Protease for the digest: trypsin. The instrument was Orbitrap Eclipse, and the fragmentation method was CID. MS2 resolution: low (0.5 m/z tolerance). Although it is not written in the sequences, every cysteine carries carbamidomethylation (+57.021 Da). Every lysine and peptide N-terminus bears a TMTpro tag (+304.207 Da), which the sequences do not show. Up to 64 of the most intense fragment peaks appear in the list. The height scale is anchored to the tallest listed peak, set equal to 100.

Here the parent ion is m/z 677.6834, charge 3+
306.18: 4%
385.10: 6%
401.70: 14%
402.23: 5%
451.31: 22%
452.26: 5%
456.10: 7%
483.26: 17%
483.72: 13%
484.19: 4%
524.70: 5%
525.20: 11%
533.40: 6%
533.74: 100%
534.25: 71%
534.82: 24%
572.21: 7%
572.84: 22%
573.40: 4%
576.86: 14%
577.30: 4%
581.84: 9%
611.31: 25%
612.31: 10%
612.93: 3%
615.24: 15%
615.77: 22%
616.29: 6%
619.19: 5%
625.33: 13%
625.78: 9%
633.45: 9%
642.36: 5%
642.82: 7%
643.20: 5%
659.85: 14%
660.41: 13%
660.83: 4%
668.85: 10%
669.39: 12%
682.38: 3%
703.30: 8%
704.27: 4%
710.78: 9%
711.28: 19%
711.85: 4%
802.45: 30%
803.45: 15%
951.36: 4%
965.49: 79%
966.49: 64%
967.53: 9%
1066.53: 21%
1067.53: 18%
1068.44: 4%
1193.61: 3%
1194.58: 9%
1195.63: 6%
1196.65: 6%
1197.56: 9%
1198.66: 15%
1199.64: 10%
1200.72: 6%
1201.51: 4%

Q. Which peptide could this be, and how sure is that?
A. PATEVYPGDDACK
Estimated probability: 99%

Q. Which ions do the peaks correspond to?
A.
- y2^2, 306.18
- b5^2, 401.70
- b1, 402.23
- y1, 451.31
- y1 isotope, 452.26
- b6^2, 483.26
- y7-H2O^2, 524.70
- y7^2, 533.74
- y2, 611.31
- y2 isotope, 612.31
- y8^2, 615.77
- y3, 682.38
- b4, 703.30
- b4 isotope, 704.27
- b11^2, 711.28
- b5, 802.45
- b5 isotope, 803.45
- b6, 965.49
- y7, 1066.53
- y7 isotope, 1067.53

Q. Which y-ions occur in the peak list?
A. y1, y2, y3, y7 and y8.